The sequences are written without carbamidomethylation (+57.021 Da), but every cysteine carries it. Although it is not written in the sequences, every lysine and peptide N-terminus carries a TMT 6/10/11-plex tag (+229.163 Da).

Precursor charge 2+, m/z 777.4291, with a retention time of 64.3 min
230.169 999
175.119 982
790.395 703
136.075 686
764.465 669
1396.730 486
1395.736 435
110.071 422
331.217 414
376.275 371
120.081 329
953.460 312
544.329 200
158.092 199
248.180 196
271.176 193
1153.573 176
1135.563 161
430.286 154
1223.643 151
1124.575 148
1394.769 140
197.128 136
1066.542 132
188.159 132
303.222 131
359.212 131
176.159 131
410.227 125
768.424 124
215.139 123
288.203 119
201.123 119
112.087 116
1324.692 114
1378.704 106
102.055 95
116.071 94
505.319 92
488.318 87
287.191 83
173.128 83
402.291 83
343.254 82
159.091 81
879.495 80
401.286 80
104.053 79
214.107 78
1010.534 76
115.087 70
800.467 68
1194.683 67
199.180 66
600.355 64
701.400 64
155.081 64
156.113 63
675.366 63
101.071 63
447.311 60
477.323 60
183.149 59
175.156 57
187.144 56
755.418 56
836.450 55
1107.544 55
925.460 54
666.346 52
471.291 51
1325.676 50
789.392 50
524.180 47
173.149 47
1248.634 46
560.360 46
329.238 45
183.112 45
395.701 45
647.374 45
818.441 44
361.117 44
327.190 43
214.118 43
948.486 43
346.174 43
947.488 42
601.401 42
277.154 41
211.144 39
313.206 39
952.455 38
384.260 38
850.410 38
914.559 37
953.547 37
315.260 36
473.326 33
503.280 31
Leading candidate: TVNMDYLSLLR
Assignment confidence: high
Mods: only the fixed ones
Elemental formula: C66[13C]4H117N16[15N]O20S
Calculated mass: 1552.8486 Da
Intensity explained: 58%
Precursor neutral mass: 1552.844 Da
Stretches of unproven order: none
Ions assigned: [(230.17, "cleaved tag"), (175.12, "y1"), (790.40, "b5"), (136.08, "immonium Y"), (764.47, "y6"), (331.22, "b1"), (953.46, "b6"), (544.33, "b3"), (158.09, "y1-17"), (271.18, "y2-17"), (1153.57, "b8"), (1135.56, "b8-18"), (430.29, "b2"), (1223.64, "y10"), (1124.58, "y9"), (1066.54, "b7"), (303.22, "a1"), (768.42, "p-18^2"), (288.20, "y2"), (201.12, "internal LS"), (112.09, "immonium R-17"), (488.32, "y4"), (173.13, "internal LS-28"), (402.29, "a2"), (879.50, "y7"), (401.29, "y3"), (104.05, "immonium M"), (1010.53, "y8"), (675.37, "b4"), (1107.54, "y9-17"), (925.46, "a6"), (471.29, "y4-17"), (524.18, "internal NMDY"), (183.11, "internal LS-18"), (647.37, "a4"), (361.12, "internal NMD"), (214.12, "internal VN"), (601.40, "y5"), (277.15, "internal YL"), (384.26, "y3-17")]

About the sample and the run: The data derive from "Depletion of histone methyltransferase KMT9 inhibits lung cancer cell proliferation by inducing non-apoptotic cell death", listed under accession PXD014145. Sample origin: Homo sapiens. Cells lysed in RapiGest/HEPES, reduced (DTT), alkylated (iodoacetamide), two-step trypsin digestion, iST desalting, TMT-10plex labelling, high-pH reversed-phase fractionation; nanoLC C18 on Q Exactive Plus, DDA top-10. Conditions of this sample: strain: A549; material: cells; time: 3 days after transfection; medium: DMEM with 10% fetal calf serum; mixed conditions: siControl and siKMT9alpha knock-down, 4 replicates each. Digestion enzyme: trypsin. How were the ions fragmented? By HCD.